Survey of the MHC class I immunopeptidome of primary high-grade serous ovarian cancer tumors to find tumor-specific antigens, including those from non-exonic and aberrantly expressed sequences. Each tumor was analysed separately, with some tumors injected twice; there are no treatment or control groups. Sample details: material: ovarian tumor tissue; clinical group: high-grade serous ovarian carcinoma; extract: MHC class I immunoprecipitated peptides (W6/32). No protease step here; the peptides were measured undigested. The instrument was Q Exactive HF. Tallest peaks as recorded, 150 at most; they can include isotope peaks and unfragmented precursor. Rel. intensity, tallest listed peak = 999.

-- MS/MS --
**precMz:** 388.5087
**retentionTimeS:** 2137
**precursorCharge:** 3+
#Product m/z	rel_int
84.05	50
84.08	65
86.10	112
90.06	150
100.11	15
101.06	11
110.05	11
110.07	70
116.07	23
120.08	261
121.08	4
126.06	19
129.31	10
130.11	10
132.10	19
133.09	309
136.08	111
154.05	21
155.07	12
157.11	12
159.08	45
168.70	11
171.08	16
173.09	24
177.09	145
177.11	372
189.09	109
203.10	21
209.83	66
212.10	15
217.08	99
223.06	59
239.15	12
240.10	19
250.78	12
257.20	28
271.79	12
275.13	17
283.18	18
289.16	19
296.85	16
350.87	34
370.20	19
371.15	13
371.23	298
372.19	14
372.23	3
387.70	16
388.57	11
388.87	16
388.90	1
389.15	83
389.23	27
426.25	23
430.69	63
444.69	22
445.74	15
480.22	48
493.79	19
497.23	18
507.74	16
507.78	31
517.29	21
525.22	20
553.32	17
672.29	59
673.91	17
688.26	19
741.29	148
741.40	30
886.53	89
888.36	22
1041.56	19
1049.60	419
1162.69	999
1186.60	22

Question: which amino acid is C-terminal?
Alanine (A).

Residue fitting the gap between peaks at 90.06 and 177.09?
The gap comes to 87.03. The residue that fits is serine (S), residue mass 87.03.

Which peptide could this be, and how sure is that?
SEYSHHFVSA, confident

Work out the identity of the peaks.
90.06 is y1 | 177.09 is y2 | 217.08 is b2 | 741.29 is b6 | 371.15 is b6^2 | 888.36 is b7 | 444.69 is b7^2 | 159.08 is y2-H2O | 189.09 is a2 | 525.22 is internal-YSHH | 84.05 is Imm-E-H2O | 110.07 is Imm-H | 120.08 is Imm-F | 136.08 is Imm-Y | 121.08 is Imm-F+i

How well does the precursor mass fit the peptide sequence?
The calculated m/z is 388.5087, so the error is -0.1 ppm.

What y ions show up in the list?
y1 and y2.

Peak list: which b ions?
b2, b6 and b7.